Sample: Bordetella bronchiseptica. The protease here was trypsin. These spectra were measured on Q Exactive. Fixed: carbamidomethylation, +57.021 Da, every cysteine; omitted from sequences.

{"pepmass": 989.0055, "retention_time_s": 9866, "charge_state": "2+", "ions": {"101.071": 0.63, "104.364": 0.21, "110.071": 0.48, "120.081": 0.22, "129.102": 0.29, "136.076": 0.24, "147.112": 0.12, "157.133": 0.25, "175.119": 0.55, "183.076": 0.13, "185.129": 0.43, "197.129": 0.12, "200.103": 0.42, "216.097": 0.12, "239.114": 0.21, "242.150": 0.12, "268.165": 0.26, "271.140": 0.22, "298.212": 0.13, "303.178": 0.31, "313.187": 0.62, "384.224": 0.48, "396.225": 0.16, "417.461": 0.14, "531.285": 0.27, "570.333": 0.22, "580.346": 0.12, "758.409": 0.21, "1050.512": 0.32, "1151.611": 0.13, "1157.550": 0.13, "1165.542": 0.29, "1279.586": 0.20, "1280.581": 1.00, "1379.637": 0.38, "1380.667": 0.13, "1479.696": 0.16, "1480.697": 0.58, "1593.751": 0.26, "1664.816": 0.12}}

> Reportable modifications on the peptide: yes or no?
Yes - deamidation on N8.

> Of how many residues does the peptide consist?
Residue count: 18.

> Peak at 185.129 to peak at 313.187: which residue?
A residue mass of 128.059, that of glutamine (Q), matches the observed gap of 128.058.

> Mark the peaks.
[(175.119, "y1 +R"), (303.178, "y2 +Q"), (531.285, "y4 +VE"), (758.409, "y7 +AGV"), (1050.512, "y9 +YE"), (1165.542, "y10 +D"), (1280.581, "y11 +N(+0.98)"), (1379.637, "y12 +V"), (1480.697, "y13 +T"), (1593.751, "y14 +L"), (1664.816, "y15 +A"), (185.129, "b2 +LA"), (313.187, "b3 +Q"), (384.224, "b4 +A"), (580.346, "b6-H2O"), (157.133, "a2"), (200.103, "AQ internal"), (271.140, "AQA internal"), (101.071, "imm(Q)"), (136.076, "imm(Y)")]

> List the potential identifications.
{"LAQALTVN(+0.98)DYEAGVVEQR": 0.98}